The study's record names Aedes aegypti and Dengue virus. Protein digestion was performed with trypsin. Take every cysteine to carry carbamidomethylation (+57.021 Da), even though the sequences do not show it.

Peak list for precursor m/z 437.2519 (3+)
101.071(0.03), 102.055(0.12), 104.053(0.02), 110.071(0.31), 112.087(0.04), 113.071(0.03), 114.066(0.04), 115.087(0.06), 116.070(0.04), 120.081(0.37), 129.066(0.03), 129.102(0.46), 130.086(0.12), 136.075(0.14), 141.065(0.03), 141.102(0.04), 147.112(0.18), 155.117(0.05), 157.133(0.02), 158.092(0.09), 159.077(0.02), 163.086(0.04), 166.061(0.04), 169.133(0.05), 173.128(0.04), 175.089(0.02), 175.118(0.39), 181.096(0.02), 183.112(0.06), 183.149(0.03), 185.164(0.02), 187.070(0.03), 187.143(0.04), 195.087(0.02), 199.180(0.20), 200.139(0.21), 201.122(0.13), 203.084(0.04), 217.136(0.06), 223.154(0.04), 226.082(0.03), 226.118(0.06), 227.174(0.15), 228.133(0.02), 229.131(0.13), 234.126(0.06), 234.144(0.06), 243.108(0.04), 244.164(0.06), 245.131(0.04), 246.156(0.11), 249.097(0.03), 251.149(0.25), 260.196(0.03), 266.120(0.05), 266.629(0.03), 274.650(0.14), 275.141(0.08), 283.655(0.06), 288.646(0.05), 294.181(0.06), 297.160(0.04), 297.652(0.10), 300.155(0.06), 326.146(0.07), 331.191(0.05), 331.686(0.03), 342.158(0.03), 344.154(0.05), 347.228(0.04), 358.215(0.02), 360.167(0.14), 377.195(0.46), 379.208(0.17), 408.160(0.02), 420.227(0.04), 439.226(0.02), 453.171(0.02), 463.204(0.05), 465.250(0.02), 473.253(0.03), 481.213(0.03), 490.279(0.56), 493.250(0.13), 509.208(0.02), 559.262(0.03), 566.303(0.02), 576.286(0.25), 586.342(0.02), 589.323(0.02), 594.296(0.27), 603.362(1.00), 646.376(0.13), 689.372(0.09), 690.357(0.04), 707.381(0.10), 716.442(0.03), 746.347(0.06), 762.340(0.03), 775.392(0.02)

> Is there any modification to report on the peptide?
Negative.

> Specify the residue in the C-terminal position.
R, that is, arginine.

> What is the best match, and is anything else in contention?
{"LHQNTILIMAR": "99%"}

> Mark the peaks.
  101.071 immonium Q
  104.053 immonium M
  110.071 immonium H
  112.087 immonium R-NH3
  158.092 y1-NH3+
  175.089 int(MA-CO)
  175.118 y1+
  199.180 int(IL-CO)
  203.084 int(MA)
  217.136 int(IM-CO)
  223.154 a2+
  227.174 int(IL)
  229.131 y2-NH3+
  243.108 int(QN)
  245.131 int(IM)
  246.156 y2+
  251.149 b2+
  288.646 b5-H2O++
  297.652 b5++
  326.146 int(QNT-H2O)
  344.154 int(QNT)
  358.215 int(LIM)
  360.167 y3-NH3+
  377.195 y3+
  379.208 b3+
  473.253 y4-NH3+
  481.213 int(HQNT)
  490.279 y4+
  493.250 b4+
  566.303 a5+
  576.286 b5-H2O+
  586.342 y5-NH3+
  594.296 b5+
  603.362 y5+
  689.372 b6-H2O+
  690.357 b6-NH3+
  707.381 b6+
  716.442 y6+

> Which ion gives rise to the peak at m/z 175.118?
m/z 175.118 corresponds to y1+, i.e. the last residue (R), charge 1+.

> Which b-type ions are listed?
b2, b3, b4, b5 and b6.